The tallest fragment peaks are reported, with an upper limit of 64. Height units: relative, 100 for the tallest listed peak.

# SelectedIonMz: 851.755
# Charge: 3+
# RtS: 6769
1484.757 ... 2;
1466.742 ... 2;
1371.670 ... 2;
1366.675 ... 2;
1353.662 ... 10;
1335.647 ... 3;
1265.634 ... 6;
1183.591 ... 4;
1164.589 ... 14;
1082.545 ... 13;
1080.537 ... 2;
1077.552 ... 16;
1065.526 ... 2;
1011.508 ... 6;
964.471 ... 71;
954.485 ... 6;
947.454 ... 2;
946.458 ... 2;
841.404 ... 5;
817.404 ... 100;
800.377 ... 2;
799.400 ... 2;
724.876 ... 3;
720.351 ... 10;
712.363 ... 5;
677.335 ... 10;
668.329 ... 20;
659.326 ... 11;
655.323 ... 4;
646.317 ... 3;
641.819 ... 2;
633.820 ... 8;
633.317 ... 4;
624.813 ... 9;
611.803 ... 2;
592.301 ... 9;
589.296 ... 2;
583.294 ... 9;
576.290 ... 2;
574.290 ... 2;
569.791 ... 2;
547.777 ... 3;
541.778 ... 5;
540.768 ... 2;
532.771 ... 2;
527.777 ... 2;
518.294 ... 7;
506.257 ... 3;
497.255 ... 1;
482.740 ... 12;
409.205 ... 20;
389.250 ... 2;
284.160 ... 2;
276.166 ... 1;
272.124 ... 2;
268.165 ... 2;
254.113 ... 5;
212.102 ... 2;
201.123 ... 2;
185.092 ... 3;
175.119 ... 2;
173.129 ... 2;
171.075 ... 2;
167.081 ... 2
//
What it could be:
1) ATITNM(cam)GAELGATTSIFPSDEITR - 25%
2) (cam)-ATITNMGAELGATTSIFPSDEITR - 25%
3) ATITNMGAE(cam)LGATTSIFPSDEITR - 15%
Too few site-determining ions to place the modification firmly.
Precursor neutral mass: 2552.243 Da
Fragment assignments, assuming the first: 167.081 -> internal-PS-H2O; 173.129 -> internal-SI-CO; 175.119 -> y1; 185.092 -> internal-PS; 201.123 -> internal-SI; 268.165 -> b3-H2O; 276.166 -> y2; 389.250 -> y3; 409.205 -> y7++; 482.740 -> y8++; 518.294 -> y4; 574.290 -> y10-NH3++; 624.813 -> y11-NH3++; 633.317 -> y5; 720.351 -> y6; 799.400 -> y7-H2O; 800.377 -> y7-NH3; 946.458 -> y8-H2O; 947.454 -> y8-NH3; 964.471 -> y8; 1077.552 -> y9; 1164.589 -> y10; 1265.634 -> y11; 1366.675 -> y12

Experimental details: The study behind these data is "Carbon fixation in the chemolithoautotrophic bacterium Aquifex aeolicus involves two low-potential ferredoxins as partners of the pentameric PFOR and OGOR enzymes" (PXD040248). Organism of origin: Aquifex aeolicus. Shotgun proteomic profiling of the chemolithoautotrophic hyperthermophile Aquifex aeolicus grown on hydrogen, thiosulfate and CO2, to check which carbon fixation enzymes (reverse TCA cycle, putative Wood-Ljungdahl-like pathway) are produced. These two runs are duplicate total-protein extracts prepared with the S-Trap method; there is no experimental contrast. Conditions of this sample: strain: VF5; material: cells; medium: SME mineral medium with H2/CO2 and thiosulfate; time: late exponential phase; extract: soluble fraction. The proteins underwent trypsin digestion. Note that the data were acquired on Q Exactive with HCD fragmentation.